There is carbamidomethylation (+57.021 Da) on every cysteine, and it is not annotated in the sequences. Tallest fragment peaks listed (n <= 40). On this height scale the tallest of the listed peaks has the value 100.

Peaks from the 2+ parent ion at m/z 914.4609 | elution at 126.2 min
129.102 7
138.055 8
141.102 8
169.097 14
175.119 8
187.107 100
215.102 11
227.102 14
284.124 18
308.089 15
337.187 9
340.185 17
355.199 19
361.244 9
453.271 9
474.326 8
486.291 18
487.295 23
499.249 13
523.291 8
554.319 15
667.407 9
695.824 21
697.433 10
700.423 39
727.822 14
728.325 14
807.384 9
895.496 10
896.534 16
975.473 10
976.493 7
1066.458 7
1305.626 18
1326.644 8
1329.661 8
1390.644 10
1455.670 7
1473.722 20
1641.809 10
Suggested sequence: EPKPADKSAQEASEVNK (prob. 0.90)
Modifications: none; Chemical formula: C76H126N22O30; Explained intensity: 18%; Backbone bonds with an ion: 4 of 16; Protein's organism: Danio rerio; Residues the ladder does not order: E1-P2, P4-A5, D6-S8, A9-K17
Marked peaks:
129.102: y1-H2O
227.102: b2
337.187: b3-H2O
355.199: b3
523.291: b5
975.473: y9
1305.626: y12
1473.722: y14

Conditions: Species sampled: Danio rerio. Proteomics of whole brain homogenates from zebrafish larvae carrying the gabra1 sa43718 nonsense allele compared with wildtype siblings. Pools of nine brains per genotype with two biological replicates were analysed to find proteins with abnormal expression after loss of gabra1 function. For digestion, trypsin was used. What were the spectra measured on? Q Exactive.